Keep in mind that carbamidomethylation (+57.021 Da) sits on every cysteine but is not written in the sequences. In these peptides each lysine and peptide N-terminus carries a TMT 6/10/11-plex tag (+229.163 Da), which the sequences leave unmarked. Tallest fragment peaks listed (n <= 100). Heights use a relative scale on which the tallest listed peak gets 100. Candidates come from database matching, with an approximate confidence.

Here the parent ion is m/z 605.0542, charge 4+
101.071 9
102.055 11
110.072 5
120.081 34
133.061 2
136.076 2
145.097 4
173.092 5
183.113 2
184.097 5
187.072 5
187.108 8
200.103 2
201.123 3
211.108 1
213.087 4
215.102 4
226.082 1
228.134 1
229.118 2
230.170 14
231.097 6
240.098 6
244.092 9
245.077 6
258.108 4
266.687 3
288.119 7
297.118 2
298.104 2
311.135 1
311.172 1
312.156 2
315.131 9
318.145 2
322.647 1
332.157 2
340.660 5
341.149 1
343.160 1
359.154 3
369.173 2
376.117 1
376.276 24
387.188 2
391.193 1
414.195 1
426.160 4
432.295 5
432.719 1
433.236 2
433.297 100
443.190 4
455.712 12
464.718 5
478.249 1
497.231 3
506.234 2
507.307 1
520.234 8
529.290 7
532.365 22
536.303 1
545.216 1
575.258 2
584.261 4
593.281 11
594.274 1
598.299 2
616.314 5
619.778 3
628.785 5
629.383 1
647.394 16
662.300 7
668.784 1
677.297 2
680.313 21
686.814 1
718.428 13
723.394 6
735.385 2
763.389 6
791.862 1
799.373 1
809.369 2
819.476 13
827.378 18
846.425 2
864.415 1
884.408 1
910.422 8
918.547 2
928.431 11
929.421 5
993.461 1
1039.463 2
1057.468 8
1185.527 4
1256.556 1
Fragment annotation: imm(Q) 101.071; imm(E) 102.055; imm(F) 120.081; int TA-CO 145.097; int TA 173.092; int VT-H2O 183.113; int AD 187.072; int DV-CO 187.108; int QA 200.103; int VT 201.123; int TE-H2O 213.087; int DV 215.102; int QV 228.134; cleaved tag 230.170; int TE 231.097; int EQ-H2O 240.098; int DQ 244.092; int EQ 258.108; y3²⁺ 266.687; int TAD 288.119; int QAD 315.131; int DQV 343.160; int TEQ 359.154; y1 376.276; int VTAD 387.188; int ADQV 414.195; y2 433.297; int QADQ 443.190; b2 478.249; y3 532.365; b3 593.281; b4-CH4SO 616.314; y4-H2O 629.383; y4 647.394; b4-H2O 662.300; b4 680.313; y5 718.428; b5-H2O 809.369; y6 819.476; b5 827.378; b6-H2O 910.422; y7 918.547; b6 928.431; b7-H2O 1039.463; b7 1057.468; b8 1185.527; b9 1256.556
Sequence: M[Oxidation]TDSFTEQADQVTADVGK (confidence 99%)
PTMs: oxidation on M1 | Molecular formula: C96[13C]8H167N23[15N]2O38S | Error: +1.8 ppm | Intensity explained: 75% | Source protein: Dihydropteridine reductase (Qdpr, Q8BVI4) | Residues: 53-70 | Organism: Mus musculus

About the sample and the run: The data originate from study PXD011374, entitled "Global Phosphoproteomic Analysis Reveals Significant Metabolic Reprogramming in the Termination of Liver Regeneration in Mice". Source species: Mus musculus. Conditions of this sample: material: liver; extract: phosphopeptides (IMAC enrichment). Protein cleavage by trypsin. Instrument and fragmentation method: Q Exactive Plus, HCD.